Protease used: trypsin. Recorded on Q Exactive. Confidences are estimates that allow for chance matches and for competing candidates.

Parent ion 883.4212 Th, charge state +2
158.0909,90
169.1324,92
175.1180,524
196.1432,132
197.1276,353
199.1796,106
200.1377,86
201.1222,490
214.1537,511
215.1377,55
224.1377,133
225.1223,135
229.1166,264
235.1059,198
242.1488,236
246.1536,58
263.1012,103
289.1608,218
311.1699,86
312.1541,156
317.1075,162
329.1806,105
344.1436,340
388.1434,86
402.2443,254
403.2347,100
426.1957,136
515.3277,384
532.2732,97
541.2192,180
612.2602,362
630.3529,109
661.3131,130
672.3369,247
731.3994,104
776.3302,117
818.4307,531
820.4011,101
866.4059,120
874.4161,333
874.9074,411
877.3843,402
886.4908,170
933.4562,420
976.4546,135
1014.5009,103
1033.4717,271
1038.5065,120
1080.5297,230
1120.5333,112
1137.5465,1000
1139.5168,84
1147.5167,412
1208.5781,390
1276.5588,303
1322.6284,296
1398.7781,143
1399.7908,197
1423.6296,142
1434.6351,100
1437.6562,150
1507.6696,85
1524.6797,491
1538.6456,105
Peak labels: 175.1180 is y1, 289.1608 is y2, 402.2443 is y3, 515.3277 is y4, 630.3529 is y5, 731.3994 is y6, 818.4307 is y7, 933.4562 is y8, 1080.5297 is y9, 1137.5465 is y10, 1208.5781 is y11, 1322.6284 is y12, 1437.6562 is y13, 1524.6797 is y14, 242.1488 is b2, 329.1806 is b3, 158.0909 is y1-17, 1507.6696 is y14-17, 224.1377 is b2-18, 225.1223 is b2-17, 311.1699 is b3-18, 312.1541 is b3-17, 426.1957 is b4-18, 541.2192 is b5-17, 612.2602 is b6-17, 214.1537 is a2, 874.4161 is precursor-18^2, 874.9074 is precursor-17^2, 201.1222 is int LS, 229.1166 is int DI, 235.1059 is int FD-28, 263.1012 is int FD, 317.1075 is int SDN, 388.1434 is int SDNA
Candidate sequences:
1. QLSDNAGFDSTDILNR | very strong
Calculated monoisotopic mass: 1764.8279 Da; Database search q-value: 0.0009; Measured neutral mass: 1764.828 Da; Order not shown by the fragments: Q1-L2